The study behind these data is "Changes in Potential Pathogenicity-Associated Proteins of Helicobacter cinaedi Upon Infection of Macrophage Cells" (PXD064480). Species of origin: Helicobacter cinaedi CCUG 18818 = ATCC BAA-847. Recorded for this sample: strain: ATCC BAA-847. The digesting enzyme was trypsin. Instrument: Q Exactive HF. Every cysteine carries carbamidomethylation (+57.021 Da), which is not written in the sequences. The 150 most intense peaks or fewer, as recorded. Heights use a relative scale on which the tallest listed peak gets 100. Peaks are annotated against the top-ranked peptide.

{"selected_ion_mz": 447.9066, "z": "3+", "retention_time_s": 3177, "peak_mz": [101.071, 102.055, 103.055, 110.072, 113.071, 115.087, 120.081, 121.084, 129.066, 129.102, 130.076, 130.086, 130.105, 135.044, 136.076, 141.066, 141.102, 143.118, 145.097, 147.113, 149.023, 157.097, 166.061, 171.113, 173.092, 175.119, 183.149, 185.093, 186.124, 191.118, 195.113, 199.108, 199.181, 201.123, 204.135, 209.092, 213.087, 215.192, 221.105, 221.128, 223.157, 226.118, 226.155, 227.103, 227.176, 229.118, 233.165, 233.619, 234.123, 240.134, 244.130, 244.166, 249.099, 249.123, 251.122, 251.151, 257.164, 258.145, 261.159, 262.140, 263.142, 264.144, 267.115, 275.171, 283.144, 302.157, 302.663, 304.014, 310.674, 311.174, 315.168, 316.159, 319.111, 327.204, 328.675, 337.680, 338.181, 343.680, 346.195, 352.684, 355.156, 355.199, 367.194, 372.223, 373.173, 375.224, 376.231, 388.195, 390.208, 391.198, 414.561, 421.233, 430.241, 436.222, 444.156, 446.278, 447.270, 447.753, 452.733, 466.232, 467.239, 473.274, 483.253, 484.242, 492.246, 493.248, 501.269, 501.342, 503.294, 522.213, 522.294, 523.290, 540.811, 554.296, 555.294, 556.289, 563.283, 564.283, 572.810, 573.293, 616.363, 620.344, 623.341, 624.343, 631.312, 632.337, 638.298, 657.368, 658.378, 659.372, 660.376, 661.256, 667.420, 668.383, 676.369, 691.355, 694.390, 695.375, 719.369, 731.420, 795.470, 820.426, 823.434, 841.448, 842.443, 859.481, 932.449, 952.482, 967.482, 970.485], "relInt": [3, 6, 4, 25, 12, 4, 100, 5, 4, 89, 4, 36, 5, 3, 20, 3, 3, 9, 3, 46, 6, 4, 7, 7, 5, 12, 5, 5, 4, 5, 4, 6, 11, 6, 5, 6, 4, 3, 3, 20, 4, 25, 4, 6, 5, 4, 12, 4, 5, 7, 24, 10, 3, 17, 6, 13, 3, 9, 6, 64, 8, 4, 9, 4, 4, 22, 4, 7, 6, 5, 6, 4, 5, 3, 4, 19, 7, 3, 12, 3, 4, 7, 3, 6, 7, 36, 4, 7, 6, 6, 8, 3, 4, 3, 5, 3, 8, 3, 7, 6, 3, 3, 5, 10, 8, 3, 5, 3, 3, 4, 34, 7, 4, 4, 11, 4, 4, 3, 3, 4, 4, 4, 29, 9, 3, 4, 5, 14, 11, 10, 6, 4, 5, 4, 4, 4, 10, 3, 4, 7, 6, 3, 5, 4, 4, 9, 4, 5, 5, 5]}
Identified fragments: 147.113 = y1, 262.140 = y2, 375.224 = y3, 522.294 = y4, 623.341 = y5, 694.390 = y6, 841.448 = y7, 421.233 = y7++, 970.485 = y8, 244.130 = b2, 372.223 = b3, 501.269 = b4, 719.369 = b6, 820.426 = b7, 967.482 = b8, 484.242 = b8++, 129.102 = y1-H2O, 130.086 = y1-NH3, 676.369 = y6-H2O, 823.434 = y7-H2O, 952.482 = y8-H2O, 226.118 = b2-H2O, 227.103 = b2-NH3, 355.199 = b3-NH3, 483.253 = b4-H2O, 631.312 = b5-NH3, 316.159 = b5-NH3++, 473.274 = a4, 145.097 = int. AT-CO, 173.092 = int. AT, 201.123 = int. ID-CO, 221.128 = int. TF-CO, 229.118 = int. ID, 233.165 = int. FI-CO, 240.134 = int. KE-H2O, 249.123 = int. TF, 258.145 = int. KE, 261.159 = int. FI, 373.173 = int. DKE, 102.055 = immonium E, 120.081 = immonium F, 121.084 = immonium F M+1, 130.105 = y1-H2O M+1, 263.142 = y2 M+1, 376.231 = y3 M+1, 624.343 = y5 M+1
Top hit: KDKEFATFIDK 99%
Mass error: +0.3 ppm
Explained intensity: 53%
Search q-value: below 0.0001